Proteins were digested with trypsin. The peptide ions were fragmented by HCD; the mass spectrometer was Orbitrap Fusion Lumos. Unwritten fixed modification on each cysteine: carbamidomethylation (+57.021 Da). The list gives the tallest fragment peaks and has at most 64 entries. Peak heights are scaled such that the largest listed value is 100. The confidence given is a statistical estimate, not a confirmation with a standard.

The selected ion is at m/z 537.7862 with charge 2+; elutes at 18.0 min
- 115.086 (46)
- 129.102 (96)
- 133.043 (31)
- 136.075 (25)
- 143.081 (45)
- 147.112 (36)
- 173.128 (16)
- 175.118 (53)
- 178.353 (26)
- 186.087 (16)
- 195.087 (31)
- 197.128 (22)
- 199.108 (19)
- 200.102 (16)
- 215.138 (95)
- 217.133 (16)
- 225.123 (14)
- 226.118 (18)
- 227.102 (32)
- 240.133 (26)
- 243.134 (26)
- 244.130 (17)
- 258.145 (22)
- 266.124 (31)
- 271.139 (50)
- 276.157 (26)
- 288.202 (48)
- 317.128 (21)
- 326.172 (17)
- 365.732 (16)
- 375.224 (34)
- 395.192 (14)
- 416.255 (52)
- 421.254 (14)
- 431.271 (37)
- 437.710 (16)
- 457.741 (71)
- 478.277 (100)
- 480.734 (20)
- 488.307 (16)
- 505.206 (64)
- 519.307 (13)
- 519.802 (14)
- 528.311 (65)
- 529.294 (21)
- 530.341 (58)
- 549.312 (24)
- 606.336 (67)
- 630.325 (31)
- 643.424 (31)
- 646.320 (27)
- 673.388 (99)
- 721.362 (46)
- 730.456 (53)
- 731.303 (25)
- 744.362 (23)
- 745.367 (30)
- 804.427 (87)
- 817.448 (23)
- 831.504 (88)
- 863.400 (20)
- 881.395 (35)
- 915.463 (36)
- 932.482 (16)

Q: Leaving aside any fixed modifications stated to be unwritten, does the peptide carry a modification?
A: No reportable modification.

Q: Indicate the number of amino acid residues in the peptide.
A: 10 residues long.

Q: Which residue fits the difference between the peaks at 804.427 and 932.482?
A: They sit 128.055 apart, and that matches glutamine (Q) (residue mass 128.059).

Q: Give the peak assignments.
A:
673.388: y6
129.102: y1-H2O
804.427: y7
457.741: y8-H2O++
271.139: b3
115.086: a2
143.081: b2
147.112: y1
915.463: y8-NH3
375.224: y3
276.157: y2
258.145: y2-H2O
317.128: int QMG
488.307: y4
932.482: y8

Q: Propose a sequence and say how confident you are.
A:
* AAQMGQIVEK | very strong, 99%
Probably co-isolated: KDTCPECDGAGFVR, charge 3, m/z 537.90; its peaks: y1 175.118, b2 244.130, y3 421.254, y4 478.277, b4 505.206, y5 549.312, y6 606.336, y7 721.362, b6 731.303, y8 881.395